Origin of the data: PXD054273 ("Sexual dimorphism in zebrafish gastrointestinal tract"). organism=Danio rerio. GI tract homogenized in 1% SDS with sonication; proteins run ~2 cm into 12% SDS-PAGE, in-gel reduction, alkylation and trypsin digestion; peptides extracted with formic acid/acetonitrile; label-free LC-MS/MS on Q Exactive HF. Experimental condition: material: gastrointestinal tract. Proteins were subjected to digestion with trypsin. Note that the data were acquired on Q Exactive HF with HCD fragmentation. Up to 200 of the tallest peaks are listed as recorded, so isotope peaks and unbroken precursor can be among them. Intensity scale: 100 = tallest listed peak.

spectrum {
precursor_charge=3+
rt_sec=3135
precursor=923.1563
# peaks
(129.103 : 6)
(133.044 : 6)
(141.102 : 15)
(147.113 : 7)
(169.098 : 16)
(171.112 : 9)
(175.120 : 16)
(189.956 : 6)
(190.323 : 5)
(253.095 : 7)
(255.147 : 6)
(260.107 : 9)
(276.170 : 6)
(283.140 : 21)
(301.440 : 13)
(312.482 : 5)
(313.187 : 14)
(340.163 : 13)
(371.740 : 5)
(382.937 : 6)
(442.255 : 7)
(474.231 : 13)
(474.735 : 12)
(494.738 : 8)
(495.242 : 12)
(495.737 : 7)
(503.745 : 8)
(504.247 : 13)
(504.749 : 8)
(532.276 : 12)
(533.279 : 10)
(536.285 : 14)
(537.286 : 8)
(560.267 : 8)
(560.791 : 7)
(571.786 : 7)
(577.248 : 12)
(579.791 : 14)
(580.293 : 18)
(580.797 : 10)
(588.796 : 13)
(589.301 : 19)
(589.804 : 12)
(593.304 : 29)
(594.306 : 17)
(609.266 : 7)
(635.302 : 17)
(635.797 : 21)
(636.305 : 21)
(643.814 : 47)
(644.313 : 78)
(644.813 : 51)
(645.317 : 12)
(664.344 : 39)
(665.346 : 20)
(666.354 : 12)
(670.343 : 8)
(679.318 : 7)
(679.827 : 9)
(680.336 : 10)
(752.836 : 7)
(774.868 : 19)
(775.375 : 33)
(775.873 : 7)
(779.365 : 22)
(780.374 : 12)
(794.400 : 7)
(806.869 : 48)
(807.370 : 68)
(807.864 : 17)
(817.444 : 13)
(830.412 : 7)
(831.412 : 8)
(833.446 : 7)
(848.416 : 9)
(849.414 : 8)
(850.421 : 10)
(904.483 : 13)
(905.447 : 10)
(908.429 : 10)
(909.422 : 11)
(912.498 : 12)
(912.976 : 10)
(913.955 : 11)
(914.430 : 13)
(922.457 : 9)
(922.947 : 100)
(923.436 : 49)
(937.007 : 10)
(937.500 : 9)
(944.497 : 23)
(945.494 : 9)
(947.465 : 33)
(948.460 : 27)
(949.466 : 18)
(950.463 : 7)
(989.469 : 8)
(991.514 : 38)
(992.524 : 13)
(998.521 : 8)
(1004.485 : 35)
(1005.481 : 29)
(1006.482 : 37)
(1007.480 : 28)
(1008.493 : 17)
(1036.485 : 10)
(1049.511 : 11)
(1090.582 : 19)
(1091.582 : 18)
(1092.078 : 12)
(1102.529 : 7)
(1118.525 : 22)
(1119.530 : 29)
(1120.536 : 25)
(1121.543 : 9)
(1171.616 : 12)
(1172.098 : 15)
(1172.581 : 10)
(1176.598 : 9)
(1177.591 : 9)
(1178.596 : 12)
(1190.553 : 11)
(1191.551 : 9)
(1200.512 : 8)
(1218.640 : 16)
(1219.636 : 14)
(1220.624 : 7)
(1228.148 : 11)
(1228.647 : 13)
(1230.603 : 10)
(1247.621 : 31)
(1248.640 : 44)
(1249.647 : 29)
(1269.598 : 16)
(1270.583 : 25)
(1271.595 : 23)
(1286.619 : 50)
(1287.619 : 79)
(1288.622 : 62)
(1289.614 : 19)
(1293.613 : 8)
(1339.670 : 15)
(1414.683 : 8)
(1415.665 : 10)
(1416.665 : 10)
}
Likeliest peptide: LAQLC[Carbamidomethyl]TTRPPSNPLQVSSTGNAVTVR
Certainty: 0.90
Modified residues: carbamidomethylation on C5 | Chemical formula: C116H199N37O39S | Backbone bonds with an ion: 11 of 25 | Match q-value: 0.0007 | Neutral mass: 2766.447 Da | Order not fixed by the main ion series: L1-Q3, C5-R8, P9-N12, P13-L14, T19-T24
Peak labels:
133.044 → imm. C(cam)
175.120 → y(1)
313.187 → b(3)
560.791 → b(10)-H2O²⁺
670.343 → b(12)²⁺
817.444 → y(8)
904.483 → y(9)
912.498 → y(18)²⁺
944.497 → b(8)
945.494 → b(8) M+1
991.514 → y(10)
992.524 → y(10) M+1
1090.582 → y(11)
1091.582 → y(11) M+1
1171.616 → y(22)²⁺
1218.640 → y(12)
1219.636 → y(12) M+1
1228.148 → y(23)²⁺
1228.647 → y(23)²⁺ M+1
1247.621 → b(24)²⁺
1339.670 → b(12)